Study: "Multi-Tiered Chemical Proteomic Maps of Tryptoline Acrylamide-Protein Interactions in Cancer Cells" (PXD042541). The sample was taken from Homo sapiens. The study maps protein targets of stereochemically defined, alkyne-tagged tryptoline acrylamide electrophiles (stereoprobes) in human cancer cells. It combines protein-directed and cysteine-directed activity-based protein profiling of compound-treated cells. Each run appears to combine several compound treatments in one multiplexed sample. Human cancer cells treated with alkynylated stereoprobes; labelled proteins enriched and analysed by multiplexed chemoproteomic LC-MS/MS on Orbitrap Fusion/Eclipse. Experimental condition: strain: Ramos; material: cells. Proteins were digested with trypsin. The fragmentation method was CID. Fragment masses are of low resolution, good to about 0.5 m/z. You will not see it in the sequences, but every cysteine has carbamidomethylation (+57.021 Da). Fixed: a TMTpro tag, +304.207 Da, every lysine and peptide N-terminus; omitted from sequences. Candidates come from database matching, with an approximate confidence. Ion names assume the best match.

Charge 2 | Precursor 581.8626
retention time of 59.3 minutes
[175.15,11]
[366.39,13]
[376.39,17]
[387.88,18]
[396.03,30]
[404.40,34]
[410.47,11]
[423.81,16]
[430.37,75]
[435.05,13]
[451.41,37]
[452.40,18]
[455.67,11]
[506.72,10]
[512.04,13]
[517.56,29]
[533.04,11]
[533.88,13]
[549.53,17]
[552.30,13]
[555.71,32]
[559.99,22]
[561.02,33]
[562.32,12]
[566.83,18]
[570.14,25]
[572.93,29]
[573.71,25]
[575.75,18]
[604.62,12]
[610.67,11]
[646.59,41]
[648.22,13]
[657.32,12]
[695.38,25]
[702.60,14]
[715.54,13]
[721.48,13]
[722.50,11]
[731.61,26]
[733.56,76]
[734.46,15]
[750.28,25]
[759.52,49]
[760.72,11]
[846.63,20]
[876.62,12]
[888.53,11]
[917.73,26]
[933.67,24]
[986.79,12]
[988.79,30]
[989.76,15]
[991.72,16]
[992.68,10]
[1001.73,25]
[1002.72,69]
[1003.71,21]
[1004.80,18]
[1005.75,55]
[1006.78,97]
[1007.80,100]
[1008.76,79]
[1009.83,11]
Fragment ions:
175.15  y1
430.37  y4
646.59  y6
759.52  y7
404.40  b1
517.56  b2
604.62  b3
733.56  b4
846.63  b5
917.73  b6
988.79  b7
715.54  b4-H2O
376.39  a1
572.93  prec-H2O++
734.46  b4 M+1
989.76  b7 M+1
Hits:
1. VLSELAAR - firm
Modified residues: only the fixed ones
Error: +5.5 ppm
Intensity explained: 30%
Backbone bonds with an ion: 7 of 7
Organism: Homo sapiens
Observed mass: 1161.711 Da
Order taken from the database: none